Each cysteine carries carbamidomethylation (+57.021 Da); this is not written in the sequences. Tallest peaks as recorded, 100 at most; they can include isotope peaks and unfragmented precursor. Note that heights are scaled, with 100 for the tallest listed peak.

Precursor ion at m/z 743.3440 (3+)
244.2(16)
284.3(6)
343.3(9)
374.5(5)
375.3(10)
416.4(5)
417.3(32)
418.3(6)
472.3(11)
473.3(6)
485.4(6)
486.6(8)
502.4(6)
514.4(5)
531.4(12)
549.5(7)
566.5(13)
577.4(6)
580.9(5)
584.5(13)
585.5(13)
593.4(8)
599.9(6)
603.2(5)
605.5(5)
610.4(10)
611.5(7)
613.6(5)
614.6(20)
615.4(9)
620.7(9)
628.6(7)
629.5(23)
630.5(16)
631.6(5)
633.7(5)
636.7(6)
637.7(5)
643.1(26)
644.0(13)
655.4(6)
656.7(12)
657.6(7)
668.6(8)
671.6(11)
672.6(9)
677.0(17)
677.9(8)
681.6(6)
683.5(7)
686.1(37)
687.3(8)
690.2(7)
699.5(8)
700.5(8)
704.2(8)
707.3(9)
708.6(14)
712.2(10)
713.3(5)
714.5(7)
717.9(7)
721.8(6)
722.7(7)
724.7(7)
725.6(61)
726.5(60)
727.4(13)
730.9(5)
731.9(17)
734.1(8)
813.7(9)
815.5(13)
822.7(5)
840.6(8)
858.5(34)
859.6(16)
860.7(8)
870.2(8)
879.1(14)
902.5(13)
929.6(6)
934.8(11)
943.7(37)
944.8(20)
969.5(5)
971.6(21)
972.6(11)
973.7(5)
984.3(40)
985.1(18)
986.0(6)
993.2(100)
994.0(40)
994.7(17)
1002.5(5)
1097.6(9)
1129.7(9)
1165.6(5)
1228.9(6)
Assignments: {"244.2": "y2", "343.3": "y3", "472.3": "y4", "858.5": "y8", "971.6": "y9", "486.6": "y9^2", "566.5": "y10^2", "969.5": "b8", "1097.6": "b9", "629.5": "b10^2", "686.1": "b11^2", "879.1": "b15^2", "943.7": "b16^2", "993.2": "b17^2", "840.6": "y8-18", "677.0": "b11-18^2", "984.3": "b17-18^2", "859.6": "y8 isotope", "972.6": "y9 isotope"}
Best candidate: KCSYTE[Methyl]DAQCIDGTIEVPK - 0.35; else KCSYTED[Methyl]AQCIDGTIEVPK - 0.30; else K[Methyl]CSYTEDAQCIDGTIEVPK - 0.20; else other - 0.15
Positional isomers that this scan does not fully resolve.
Organism: Homo sapiens
Measured neutral mass: 2227.010 Da

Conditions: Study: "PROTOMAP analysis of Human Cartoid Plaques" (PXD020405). Species of origin: Homo sapiens. Recorded for this sample: material: carotid atherosclerotic plaque tissue; clinical group: carotid atherosclerosis; method: SDS-PAGE in-gel tryptic digest, label-free LC-MS/MS; fraction: gel band 6. The digest was prepared with trypsin. Fragmentation was carried out by CID. Fragment tolerance: 0.5 m/z.